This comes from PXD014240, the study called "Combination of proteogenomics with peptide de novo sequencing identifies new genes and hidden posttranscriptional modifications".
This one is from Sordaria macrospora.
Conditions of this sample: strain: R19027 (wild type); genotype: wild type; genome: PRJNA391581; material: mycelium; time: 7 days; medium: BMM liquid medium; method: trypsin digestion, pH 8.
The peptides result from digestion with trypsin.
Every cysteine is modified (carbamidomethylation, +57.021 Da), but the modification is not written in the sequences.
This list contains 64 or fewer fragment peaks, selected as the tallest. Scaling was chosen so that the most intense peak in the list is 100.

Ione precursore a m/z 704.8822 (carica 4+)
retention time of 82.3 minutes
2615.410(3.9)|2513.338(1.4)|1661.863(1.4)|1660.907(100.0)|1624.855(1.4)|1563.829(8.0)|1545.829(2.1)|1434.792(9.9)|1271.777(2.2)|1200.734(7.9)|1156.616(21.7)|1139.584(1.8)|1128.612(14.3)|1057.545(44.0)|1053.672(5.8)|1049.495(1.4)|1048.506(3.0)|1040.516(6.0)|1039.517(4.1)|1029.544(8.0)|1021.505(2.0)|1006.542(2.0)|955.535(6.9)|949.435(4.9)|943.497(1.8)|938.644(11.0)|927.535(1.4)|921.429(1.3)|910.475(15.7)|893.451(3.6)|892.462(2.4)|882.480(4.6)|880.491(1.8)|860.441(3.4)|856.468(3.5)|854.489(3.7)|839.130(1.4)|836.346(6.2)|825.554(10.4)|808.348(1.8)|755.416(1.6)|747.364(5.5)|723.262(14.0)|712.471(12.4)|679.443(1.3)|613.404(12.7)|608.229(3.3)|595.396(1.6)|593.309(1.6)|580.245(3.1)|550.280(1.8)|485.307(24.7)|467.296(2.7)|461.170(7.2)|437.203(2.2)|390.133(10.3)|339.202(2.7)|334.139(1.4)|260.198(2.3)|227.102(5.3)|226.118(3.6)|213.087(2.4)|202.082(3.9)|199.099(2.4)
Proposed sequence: NSTGPRPSLFVPEM(diox)AFDLLVKPQIK
Conf.: 0.90
Molecular formula: C128H206N32O37S
Calculated mass: 2815.4942 Da
Error: +1.9 ppm
Share of listed intensity explained: 84%
Cleavages seen: 15 of 24
Source protein: dynamin GTPase (SMACR_08468, A0A8S8ZH50)
Precursor neutral mass: 2815.500 Da
Peak annotations:
  202.082 b2
  226.118 int. PQ
  227.102 int. PE
  260.198 y2
  334.139 int. AFD
  339.202 int. PQI
  390.133 int. PEM(diox)
  461.170 int. PEM(diox)A
  467.296 y4-H2O
  485.307 y4
  613.404 y5
  712.471 y6
  723.262 int. PEM(diox)AFD
  825.554 y7
  880.491 y15++
  882.480 a9
  892.462 b9-H2O
  893.451 b9-NH3
  910.475 b9
  938.644 y8
  1029.544 a10
  1039.517 b10-H2O
  1040.516 b10-NH3
  1053.672 y9
  1057.545 b10
  1128.612 a11
  1139.584 b11-NH3
  1156.616 b11
  1200.734 y10
  1271.777 y11
  1434.792 y12
  1545.829 y13-H2O
  1563.829 y13
  1660.907 y14
  2615.410 y23